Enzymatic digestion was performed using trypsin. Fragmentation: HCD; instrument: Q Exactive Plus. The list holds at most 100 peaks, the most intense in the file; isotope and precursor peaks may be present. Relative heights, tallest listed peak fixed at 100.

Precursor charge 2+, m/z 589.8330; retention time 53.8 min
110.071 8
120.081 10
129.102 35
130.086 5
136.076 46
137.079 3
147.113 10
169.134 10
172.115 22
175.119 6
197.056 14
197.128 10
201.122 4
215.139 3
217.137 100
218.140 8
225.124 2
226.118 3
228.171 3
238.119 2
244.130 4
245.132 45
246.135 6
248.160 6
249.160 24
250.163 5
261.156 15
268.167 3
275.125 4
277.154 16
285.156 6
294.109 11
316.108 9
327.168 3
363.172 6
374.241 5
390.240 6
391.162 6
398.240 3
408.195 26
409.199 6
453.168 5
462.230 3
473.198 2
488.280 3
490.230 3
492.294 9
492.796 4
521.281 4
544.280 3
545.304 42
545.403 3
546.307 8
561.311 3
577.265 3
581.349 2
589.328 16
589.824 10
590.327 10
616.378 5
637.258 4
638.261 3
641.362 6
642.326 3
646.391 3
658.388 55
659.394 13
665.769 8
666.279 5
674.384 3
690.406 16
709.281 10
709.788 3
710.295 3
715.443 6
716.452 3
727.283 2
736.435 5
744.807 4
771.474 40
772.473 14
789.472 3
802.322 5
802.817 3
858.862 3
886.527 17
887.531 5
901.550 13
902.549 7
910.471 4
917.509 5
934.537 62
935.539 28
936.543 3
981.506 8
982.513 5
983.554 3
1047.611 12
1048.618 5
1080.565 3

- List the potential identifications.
  MLYLLGNINK
Assignment confidence: 0.99

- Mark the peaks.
  217.137 = a2; 934.537 = y8; 658.388 = y6; 136.076 = Y immonium; 245.132 = b2; 545.304 = y5; 771.474 = y7; 129.102 = y1-H2O; 935.539 = y8 iso1; 408.195 = b3; 249.160 = int(LY-CO); 277.154 = int(LY); 261.156 = y2; 772.473 = y7 iso1; 659.394 = y6 iso1; 1047.611 = y9; 147.113 = y1; 546.307 = y5 iso1; 218.140 = a2 iso1; 409.199 = b3 iso1; 246.135 = b2 iso1; 285.156 = int(LGN); 641.362 = y6-NH3; 390.240 = int(LYL); 130.086 = y1-NH3; 917.509 = y8-NH3; 374.241 = y3; 250.163 = int(LY-CO) iso1; 1048.618 = y9 iso1; 521.281 = b4; 244.130 = y2-NH3; 398.240 = int(LLGN); 488.280 = y4; 936.543 = y8 iso2; 137.079 = Y immonium iso1

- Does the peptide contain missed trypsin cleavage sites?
  There are none.

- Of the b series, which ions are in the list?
  b2, b3 and b4.